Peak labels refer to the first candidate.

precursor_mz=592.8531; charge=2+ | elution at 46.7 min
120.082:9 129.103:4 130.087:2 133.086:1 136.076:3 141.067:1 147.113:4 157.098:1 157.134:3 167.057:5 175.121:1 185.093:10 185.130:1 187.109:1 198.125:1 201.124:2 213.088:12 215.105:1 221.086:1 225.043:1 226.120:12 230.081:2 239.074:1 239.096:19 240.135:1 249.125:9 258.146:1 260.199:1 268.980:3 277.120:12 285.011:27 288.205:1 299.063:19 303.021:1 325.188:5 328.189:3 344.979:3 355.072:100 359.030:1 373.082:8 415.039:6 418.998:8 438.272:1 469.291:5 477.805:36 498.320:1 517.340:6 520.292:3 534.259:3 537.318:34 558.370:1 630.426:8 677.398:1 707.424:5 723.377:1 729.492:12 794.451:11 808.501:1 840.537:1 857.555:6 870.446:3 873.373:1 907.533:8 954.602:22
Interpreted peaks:
- y_1 +K, 147.113
- y_2 +L, 260.199
- y_5 +GSI, 517.340
- y_6 +L, 630.426
- y_7 +V, 729.492
- y_8 +Q, 857.555
- y_9 +P, 954.602
- y_9 2+, 477.805
- y_1-H2O, 129.103
- y_1-NH3, 130.087
- y_8-NH3, 840.537
- y_9-NH3 2+, 469.291
- b_2-H2O, 213.088
- internal LGS-H2O, 240.135
- internal LGS, 258.146
- internal PQV, 325.188
- internal PQVL, 438.272
Possible identities:
#1 (ac)-TSPQVLGSILK: confident, 99%
Precursor error: +8.8 ppm; Intensity explained: 26%; Bond coverage: 7 of 10; Protein match: FMR1-interacting protein NUFIP2 (NUFIP2, Q7Z417); Organism: Homo sapiens; Residues whose order the peaks leave open: T1-S2, G7-I9

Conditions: The sample originates from Homo sapiens. Peptides were produced with trypsin as the protease. Precursors were fragmented using HCD.